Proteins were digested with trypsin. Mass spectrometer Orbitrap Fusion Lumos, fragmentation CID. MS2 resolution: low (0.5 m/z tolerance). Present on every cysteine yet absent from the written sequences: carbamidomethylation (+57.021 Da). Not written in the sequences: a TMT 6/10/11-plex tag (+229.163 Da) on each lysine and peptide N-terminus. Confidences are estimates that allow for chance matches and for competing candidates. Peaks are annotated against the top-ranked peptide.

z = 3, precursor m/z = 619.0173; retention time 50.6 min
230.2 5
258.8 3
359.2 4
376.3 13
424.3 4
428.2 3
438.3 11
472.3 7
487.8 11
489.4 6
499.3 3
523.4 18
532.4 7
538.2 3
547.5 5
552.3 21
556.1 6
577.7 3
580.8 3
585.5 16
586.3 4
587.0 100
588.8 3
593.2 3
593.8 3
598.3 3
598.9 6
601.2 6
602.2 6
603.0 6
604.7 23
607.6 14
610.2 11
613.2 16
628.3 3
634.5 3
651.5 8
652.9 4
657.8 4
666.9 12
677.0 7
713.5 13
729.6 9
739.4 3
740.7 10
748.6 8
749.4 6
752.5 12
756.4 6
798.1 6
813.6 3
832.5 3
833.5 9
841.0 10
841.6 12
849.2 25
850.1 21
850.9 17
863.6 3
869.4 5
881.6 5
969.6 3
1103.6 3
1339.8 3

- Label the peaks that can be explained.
  b1 +E 359.2, b2 +L 472.3, b3 +L 585.5, b4 +Q 713.5, b5 +Q 841.6, b6 +Q 969.6, b9 +LQE 1339.8, b12++ +ANR 841.0, precursor-H2O+++ 613.2, b3 M+1 586.3

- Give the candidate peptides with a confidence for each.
  ELLQQQLQEANRR (99%)

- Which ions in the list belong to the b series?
  b1, b2, b3, b4, b5, b6, b9 and b12.

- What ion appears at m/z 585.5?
  m/z 585.5 represents b3, namely the first 3 residues (ELL), charge 1+.

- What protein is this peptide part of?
  GA-binding protein subunit beta-2 (GABPB2, Q8TAK5), residues 355 to 367.